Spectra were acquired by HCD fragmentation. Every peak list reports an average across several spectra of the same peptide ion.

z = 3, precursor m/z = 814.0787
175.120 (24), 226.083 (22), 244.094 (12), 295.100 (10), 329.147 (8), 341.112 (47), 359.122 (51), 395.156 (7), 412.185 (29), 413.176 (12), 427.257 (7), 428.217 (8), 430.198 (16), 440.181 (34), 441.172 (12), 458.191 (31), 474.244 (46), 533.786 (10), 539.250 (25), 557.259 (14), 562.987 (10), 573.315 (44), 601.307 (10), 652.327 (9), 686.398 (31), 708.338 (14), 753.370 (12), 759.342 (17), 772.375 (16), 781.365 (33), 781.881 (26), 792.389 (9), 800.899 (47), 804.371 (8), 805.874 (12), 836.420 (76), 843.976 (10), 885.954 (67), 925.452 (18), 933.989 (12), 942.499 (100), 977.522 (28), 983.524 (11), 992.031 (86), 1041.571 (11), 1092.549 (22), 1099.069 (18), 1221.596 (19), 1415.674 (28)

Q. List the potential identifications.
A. ENDVVLVAGKGHEDYQIVGNQR, firm

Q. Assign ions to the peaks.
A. y1 175.120, y4 474.244, y5 573.315, y6 686.398, y8 977.522, y9 1092.549, y10 1221.596, y12 1415.674, y12 2+ 708.338, y14 2+ 800.899, y15 2+ 836.420, y16 2+ 885.954, y17 2+ 942.499, y18 2+ 992.031, y19 2+ 1041.571, y20 2+ 1099.069, b2 244.094, b3 359.122, b4 458.191, b5 557.259, y14-NH3 2+ 792.389, y17-NH3 2+ 933.989, y18-NH3 2+ 983.524, b2-H2O 226.083, b3-H2O 341.112, b4-H2O 440.181, b5-H2O 539.250, a4 430.198, int NDV 329.147, int DVVL 427.257, int NDVV 428.217

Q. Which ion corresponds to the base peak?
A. The ion y17 2+ gives the peak at m/z 942.499; it corresponds to the last 17 residues (LVAGKGHEDYQIVGNQR), charge 2+.

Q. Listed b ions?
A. b2, b3, b4 and b5.